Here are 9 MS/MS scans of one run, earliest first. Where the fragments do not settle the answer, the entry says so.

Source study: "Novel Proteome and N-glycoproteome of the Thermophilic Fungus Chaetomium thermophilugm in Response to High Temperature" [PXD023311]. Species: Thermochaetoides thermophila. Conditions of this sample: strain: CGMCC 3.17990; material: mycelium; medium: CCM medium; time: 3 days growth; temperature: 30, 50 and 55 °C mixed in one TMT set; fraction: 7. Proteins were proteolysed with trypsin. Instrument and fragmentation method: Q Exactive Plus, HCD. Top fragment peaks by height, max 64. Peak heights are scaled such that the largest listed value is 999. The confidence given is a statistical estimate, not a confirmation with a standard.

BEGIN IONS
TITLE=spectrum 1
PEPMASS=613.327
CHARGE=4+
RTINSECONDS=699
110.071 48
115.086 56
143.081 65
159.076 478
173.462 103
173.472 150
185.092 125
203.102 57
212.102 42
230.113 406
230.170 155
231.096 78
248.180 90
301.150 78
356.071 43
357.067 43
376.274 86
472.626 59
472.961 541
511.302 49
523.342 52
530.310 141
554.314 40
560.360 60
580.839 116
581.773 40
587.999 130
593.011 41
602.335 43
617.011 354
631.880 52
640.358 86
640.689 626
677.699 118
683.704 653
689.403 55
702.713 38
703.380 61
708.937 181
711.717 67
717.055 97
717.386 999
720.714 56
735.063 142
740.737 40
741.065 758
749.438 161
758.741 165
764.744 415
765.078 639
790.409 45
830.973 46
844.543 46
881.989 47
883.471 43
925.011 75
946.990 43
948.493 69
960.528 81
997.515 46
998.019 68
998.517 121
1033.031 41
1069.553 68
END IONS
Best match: SAAATEASTEDK[TMT6plex]PGRPEFK[TMT6plex]
Confidence: 99%
Lower-ranked matches: none in contention
PTMs: a TMT 6/10/11-plex tag on K12 and a TMT 6/10/11-plex tag on K19; Bond coverage: 14 of 18
Ion assignments: 115.086 = int AA-CO, 143.081 = int AA, 159.076 = b2, 203.102 = int TE-CO, 212.102 = b3-H2O, 230.113 = b3, 230.170 = cleaved tag, 231.096 = int TE, 301.150 = b4, 376.274 = y1, 472.961 = y8³⁺, 511.302 = y9³⁺, 523.342 = y2, 530.310 = y7²⁺, 554.314 = y10³⁺, 587.999 = y11³⁺, 602.335 = int EDK[TMT6plex], 617.011 = y12³⁺, 640.689 = y13³⁺, 683.704 = y14³⁺, 703.380 = int TEDK[TMT6plex], 708.937 = y8²⁺, 717.386 = y15³⁺, 741.065 = y16³⁺, 749.438 = y4, 764.744 = y17³⁺, 765.078 = y17³⁺ M+1, 830.973 = y10²⁺, 925.011 = y12²⁺, 960.528 = y13²⁺

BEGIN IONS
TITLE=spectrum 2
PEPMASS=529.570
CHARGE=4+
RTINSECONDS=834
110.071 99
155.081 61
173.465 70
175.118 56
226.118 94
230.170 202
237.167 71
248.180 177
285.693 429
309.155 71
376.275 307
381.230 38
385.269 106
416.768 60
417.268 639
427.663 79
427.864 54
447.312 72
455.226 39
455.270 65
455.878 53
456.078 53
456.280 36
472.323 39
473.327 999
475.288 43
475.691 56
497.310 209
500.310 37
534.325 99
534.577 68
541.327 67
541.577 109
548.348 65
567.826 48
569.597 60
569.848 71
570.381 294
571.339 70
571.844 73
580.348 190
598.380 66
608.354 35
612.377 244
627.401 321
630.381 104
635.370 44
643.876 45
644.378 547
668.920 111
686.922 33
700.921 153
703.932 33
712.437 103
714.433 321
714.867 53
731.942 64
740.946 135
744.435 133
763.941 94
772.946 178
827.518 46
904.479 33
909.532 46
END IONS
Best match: [TMT6plex]-M[Oxidation]VK[TMT6plex]PQTQLSGPPK[TMT6plex] isolated at M+1
Confidence: 99%
Lower-ranked matches: none in contention
PTMs: a TMT 6/10/11-plex tag on the N-terminus, oxidation on M1, a TMT 6/10/11-plex tag on K3 and a TMT 6/10/11-plex tag on K13; Bond coverage: 8 of 12
Ion assignments: 155.081 = int GP, 226.118 = int PQ, 230.170 = cleaved tag, 237.167 = y2²⁺, 285.693 = y3²⁺, 376.275 = y1, 417.268 = b3²⁺, 455.226 = int PQTQ, 473.327 = y2, 570.381 = y3, 571.339 = b6-H2O²⁺, 571.844 = b6-H2O²⁺ M+1, 580.348 = b6²⁺, 627.401 = y4, 635.370 = b7-H2O²⁺, 644.378 = b7²⁺, 700.921 = b8²⁺, 714.433 = y5, 744.435 = b9²⁺, 763.941 = b10-H2O²⁺, 772.946 = b10²⁺, 827.518 = y6

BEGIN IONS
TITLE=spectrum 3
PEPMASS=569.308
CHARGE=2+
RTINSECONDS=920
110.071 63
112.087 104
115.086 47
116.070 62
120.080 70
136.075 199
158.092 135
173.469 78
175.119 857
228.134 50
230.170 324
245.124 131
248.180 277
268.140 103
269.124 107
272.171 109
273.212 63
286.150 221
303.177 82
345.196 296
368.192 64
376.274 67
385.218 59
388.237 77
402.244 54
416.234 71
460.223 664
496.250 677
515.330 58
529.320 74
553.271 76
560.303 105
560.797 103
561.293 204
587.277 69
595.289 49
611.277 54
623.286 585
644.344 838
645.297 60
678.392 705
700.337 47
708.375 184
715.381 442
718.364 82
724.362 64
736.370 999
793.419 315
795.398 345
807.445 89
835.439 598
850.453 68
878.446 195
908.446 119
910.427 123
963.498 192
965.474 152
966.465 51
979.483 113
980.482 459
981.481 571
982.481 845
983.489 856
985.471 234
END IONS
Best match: [TMT6plex]-DDYLVQR
Confidence: 99%
Lower-ranked matches: none in contention
PTMs: a TMT 6/10/11-plex tag on the N-terminus; Bond coverage: 6 of 6
Ion assignments: 112.087 = immonium R-NH3, 136.075 = immonium Y, 158.092 = y1-NH3, 175.119 = y1, 228.134 = int VQ, 230.170 = cleaved tag, 286.150 = y2-NH3, 303.177 = y2, 345.196 = b1, 385.218 = y3-NH3, 402.244 = y3, 460.223 = b2, 515.330 = y4, 560.303 = precursor-H2O²⁺, 560.797 = precursor-NH3²⁺, 595.289 = a3, 623.286 = b3, 678.392 = y5, 708.375 = a4, 718.364 = b4-H2O, 736.370 = b4, 793.419 = y6, 807.445 = a5, 835.439 = b5, 963.498 = b6

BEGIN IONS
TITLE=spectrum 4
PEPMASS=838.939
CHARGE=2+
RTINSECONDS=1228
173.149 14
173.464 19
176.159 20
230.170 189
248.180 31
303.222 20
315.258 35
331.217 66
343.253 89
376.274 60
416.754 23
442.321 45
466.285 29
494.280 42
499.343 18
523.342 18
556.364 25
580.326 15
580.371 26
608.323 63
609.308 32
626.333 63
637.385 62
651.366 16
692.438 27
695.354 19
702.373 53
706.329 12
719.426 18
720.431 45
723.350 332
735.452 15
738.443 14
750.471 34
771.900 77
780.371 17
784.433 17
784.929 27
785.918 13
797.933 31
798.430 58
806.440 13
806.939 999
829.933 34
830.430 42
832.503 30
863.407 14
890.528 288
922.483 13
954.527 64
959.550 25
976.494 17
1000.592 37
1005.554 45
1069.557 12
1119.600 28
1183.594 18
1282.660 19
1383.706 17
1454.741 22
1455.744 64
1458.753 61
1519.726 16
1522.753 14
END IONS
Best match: [TMT6plex]-TYNN[Deamidated]GM[Oxidation]LGGFK[TMT6plex]
Confidence: 99%
Lower-ranked matches: none in contention
PTMs: a TMT 6/10/11-plex tag on the N-terminus, deamidation on N4, oxidation on M6 and a TMT 6/10/11-plex tag on K11; Bond coverage: 10 of 10
Ion assignments: 230.170 = cleaved tag, 303.222 = a1, 331.217 = b1, 376.274 = y1, 466.285 = a2, 494.280 = b2, 523.342 = y2, 580.326 = a3, 580.371 = y3, 608.323 = b3, 637.385 = y4, 695.354 = a4, 706.329 = b4-NH3, 723.350 = b4, 750.471 = y5, 780.371 = b5, 806.939 = precursor-CH4SO²⁺, 829.933 = precursor-H2O²⁺, 830.430 = precursor-NH3²⁺, 863.407 = b6-CH4SO, 890.528 = y7-CH4SO, 954.527 = y7, 976.494 = b7-CH4SO, 1005.554 = y8-CH4SO, 1069.557 = y8, 1119.600 = y9-CH4SO, 1183.594 = y9, 1282.660 = y10-CH4SO

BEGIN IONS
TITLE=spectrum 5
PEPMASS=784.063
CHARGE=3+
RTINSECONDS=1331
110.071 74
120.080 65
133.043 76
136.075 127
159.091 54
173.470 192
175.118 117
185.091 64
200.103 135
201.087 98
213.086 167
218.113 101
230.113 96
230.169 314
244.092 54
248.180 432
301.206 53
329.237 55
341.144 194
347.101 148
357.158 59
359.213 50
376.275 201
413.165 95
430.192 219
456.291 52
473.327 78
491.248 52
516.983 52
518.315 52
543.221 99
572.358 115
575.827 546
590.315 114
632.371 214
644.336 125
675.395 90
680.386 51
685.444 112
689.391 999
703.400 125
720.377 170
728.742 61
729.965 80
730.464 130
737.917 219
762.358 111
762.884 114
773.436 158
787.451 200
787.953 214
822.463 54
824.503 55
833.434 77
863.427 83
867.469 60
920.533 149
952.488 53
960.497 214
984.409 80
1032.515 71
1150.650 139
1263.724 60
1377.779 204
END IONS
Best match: [TMT6plex]-EK[TMT6plex]YGVDINPVC[Carbamidomethyl]ADPDQA isolated at M+1
Confidence: 99%
Lower-ranked matches: none in contention
PTMs: a TMT 6/10/11-plex tag on the N-terminus, a TMT 6/10/11-plex tag on K2 and carbamidomethylation on C11; Bond coverage: 10 of 16
Ion assignments: 133.043 = immonium C(cam), 136.075 = immonium Y, 185.091 = int DP-CO, 200.103 = y2-H2O, 201.087 = y2-NH3, 213.086 = int DP, 218.113 = y2, 230.169 = cleaved tag, 244.092 = int DQ, 341.144 = int PDQ, 347.101 = int C[Carbamidomethyl]AD, 357.158 = int PVC[Carbamidomethyl], 359.213 = b1, 413.165 = y4-NH3, 430.192 = y4, 518.315 = b5²⁺, 543.221 = int PVC[Carbamidomethyl]AD, 575.827 = b6²⁺, 632.371 = b7²⁺, 680.386 = b8-H2O²⁺, 689.391 = b8²⁺, 737.917 = b9²⁺, 787.451 = b10²⁺, 787.953 = b10²⁺ M+1, 867.469 = b11²⁺, 960.497 = b13²⁺, 1150.650 = b6, 1263.724 = b7, 1377.779 = b8

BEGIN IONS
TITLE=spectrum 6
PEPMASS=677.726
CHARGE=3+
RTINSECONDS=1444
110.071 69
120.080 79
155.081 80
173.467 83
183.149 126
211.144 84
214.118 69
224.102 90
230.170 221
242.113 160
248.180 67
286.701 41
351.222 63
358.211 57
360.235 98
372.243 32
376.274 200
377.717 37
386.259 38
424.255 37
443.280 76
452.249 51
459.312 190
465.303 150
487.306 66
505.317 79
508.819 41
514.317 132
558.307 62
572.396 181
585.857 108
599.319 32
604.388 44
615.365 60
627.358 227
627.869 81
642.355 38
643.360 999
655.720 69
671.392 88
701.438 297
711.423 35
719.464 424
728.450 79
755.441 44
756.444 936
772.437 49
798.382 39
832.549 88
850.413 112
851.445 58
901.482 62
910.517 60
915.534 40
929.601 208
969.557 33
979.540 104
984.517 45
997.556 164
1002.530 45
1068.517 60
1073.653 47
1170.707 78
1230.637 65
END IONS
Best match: [TMT6plex]-EAQITETIDVPVEK[TMT6plex] isolated at M+1
Confidence: 90%
Lower-ranked matches: none in contention
PTMs: a TMT 6/10/11-plex tag on the N-terminus and a TMT 6/10/11-plex tag on K14; Bond coverage: 11 of 13
Ion assignments: 230.170 = cleaved tag, 351.222 = y4²⁺, 376.274 = y1, 487.306 = y2-H2O, 505.317 = y2, 558.307 = b3, 604.388 = y3, 671.392 = b4, 701.438 = y4, 772.437 = b5, 901.482 = b6, 915.534 = y6, 984.517 = b7-H2O, 1002.530 = b7, 1230.637 = b9

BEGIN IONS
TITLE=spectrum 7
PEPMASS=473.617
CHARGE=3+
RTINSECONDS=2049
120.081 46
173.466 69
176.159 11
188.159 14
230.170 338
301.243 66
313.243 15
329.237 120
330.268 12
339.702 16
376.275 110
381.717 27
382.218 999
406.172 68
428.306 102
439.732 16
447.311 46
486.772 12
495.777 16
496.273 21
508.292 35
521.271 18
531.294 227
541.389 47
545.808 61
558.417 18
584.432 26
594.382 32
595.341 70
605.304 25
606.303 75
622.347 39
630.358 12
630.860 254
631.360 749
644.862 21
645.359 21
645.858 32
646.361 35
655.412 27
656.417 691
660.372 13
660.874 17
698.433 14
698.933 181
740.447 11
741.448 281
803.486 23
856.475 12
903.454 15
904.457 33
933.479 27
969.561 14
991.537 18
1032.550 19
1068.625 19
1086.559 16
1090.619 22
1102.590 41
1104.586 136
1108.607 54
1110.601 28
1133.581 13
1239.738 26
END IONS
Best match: [TMT6plex]-VVLDFFAK[TMT6plex] + a sodium ion in place of a proton (+21.982 Da) (site open)
Confidence: 90%
Lower-ranked matches: none in contention
Ion assignments: 120.081 = immonium F, 230.170 = cleaved tag, 301.243 = a1, 329.237 = b1, 376.275 = y1, 428.306 = b2, 439.732 = y5²⁺, 447.311 = y2, 496.273 = y6²⁺, 541.389 = b3, 545.808 = y7²⁺, 594.382 = y3, 741.448 = y4, 991.537 = y6

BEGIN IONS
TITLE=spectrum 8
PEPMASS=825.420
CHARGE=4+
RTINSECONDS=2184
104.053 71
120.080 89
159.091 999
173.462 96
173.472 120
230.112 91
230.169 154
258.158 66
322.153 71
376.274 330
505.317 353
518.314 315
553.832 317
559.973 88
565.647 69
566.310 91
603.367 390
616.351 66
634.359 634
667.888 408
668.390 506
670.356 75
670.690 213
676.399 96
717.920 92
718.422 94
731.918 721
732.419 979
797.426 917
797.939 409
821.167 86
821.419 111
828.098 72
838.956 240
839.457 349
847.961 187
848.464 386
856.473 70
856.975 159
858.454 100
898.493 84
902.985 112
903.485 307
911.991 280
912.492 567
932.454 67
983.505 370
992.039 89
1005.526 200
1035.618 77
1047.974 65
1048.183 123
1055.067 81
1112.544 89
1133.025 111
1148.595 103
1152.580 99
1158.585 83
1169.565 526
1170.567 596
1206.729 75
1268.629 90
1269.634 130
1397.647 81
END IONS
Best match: unassigned

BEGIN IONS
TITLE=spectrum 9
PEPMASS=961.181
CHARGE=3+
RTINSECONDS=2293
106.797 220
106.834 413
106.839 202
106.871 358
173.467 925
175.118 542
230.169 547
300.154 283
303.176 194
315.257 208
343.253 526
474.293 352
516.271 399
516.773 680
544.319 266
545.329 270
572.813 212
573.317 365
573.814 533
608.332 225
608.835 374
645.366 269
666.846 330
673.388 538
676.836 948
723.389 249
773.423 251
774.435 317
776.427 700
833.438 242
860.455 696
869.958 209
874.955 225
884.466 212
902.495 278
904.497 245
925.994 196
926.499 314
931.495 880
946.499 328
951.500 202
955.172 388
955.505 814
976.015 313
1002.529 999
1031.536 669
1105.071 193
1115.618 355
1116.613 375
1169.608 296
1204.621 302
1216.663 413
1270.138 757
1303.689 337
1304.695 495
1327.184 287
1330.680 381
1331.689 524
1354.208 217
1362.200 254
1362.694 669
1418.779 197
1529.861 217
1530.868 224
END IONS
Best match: [TMT6plex]-LMAQTQELADIISTLAASQTQLQR plus a sodium ion in place of a proton (+21.982 Da), site not determined
Confidence: 90%
Lower-ranked matches: none in contention
Ion assignments: 175.118 = y1, 230.169 = cleaved tag, 303.176 = y2, 315.257 = a1, 343.253 = b1, 474.293 = b2, 544.319 = y4, 545.329 = b3, 608.835 = y11²⁺, 645.366 = y5, 673.388 = b4, 773.423 = y6, 774.435 = b5, 860.455 = y7, 902.495 = b6, 925.994 = y17²⁺, 926.499 = y17²⁺ M+1, 931.495 = y8, 955.172 = precursor-H2O³⁺, 955.505 = precursor-NH3³⁺, 1002.529 = y9, 1031.536 = b7, 1105.071 = y20²⁺, 1115.618 = y10, 1116.613 = y10 M+1, 1204.621 = y22²⁺, 1216.663 = y11, 1270.138 = y23²⁺, 1303.689 = y12, 1304.695 = y12 M+1, 1529.861 = y14, 1530.868 = y14 M+1